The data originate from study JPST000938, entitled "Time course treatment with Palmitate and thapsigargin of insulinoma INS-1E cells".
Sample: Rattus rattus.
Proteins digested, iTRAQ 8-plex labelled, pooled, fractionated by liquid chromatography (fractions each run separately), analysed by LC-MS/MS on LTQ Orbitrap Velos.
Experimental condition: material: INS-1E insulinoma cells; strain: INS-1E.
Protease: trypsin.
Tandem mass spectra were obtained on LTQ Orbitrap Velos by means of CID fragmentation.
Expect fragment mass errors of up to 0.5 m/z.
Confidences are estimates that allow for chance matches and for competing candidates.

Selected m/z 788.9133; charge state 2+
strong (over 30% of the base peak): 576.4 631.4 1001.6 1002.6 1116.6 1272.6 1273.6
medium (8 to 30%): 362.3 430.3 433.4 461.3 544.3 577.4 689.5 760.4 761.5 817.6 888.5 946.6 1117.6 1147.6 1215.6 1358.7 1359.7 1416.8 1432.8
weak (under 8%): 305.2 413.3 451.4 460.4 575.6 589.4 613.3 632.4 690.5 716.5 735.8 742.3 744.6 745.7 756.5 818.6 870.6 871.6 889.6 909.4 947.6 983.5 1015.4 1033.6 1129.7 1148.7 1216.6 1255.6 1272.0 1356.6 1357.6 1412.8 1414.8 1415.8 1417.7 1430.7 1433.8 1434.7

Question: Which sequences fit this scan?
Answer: (itraq8)-GVDLQESNPASR
Confidence: 0.99

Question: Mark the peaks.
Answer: 362.3 (b1); 413.3 (y4-NH3); 430.3 (y4); 433.4 (a2); 461.3 (b2); 544.3 (y5); 576.4 (b3); 577.4 (b3 isotope); 613.3 (y6-H2O); 631.4 (y6); 632.4 (y6 isotope); 689.5 (b4); 690.5 (b4 isotope); 742.3 (y7-H2O); 760.4 (y7); 761.5 (y7 isotope); 817.6 (b5); 818.6 (b5 isotope); 870.6 (y8-H2O); 888.5 (y8); 889.6 (y8 isotope); 946.6 (b6); 947.6 (b6 isotope); 983.5 (y9-H2O); 1001.6 (y9); 1002.6 (y9 isotope); 1033.6 (b7); 1116.6 (y10); 1117.6 (y10 isotope); 1129.7 (b8-H2O); 1147.6 (b8); 1148.7 (b8 isotope); 1215.6 (y11); 1216.6 (y11 isotope)

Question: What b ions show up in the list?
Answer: b1, b2, b3, b4, b5, b6, b7 and b8.

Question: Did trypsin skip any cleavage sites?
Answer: No missed cleavages.